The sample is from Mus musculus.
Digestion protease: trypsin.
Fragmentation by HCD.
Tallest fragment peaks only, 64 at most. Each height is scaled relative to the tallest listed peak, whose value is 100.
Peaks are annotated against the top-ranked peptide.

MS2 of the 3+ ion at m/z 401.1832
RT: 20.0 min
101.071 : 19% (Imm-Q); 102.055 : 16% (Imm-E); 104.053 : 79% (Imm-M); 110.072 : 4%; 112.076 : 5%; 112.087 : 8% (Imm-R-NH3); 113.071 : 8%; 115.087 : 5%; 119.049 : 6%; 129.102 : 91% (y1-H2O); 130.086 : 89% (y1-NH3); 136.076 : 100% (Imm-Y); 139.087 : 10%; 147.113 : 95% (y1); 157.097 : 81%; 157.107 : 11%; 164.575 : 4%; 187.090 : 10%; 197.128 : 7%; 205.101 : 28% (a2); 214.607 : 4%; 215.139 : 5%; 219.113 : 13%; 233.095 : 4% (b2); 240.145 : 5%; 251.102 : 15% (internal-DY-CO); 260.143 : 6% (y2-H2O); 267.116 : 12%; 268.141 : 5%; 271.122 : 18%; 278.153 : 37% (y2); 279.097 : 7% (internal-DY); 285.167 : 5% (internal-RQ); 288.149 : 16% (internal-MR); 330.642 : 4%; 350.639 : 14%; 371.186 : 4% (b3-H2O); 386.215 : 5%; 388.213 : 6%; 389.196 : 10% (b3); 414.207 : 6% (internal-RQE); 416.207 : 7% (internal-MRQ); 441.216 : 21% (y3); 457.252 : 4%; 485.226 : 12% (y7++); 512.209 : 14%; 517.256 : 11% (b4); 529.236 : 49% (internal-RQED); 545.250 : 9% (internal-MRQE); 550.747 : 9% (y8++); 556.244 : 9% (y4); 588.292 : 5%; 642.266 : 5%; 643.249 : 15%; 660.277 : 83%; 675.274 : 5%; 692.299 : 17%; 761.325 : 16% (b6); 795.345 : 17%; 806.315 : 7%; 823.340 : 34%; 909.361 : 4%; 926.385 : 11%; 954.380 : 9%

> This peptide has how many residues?
9 residues long.

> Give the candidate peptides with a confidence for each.
TMRQEDYMK
Conf.: almost certain, 99%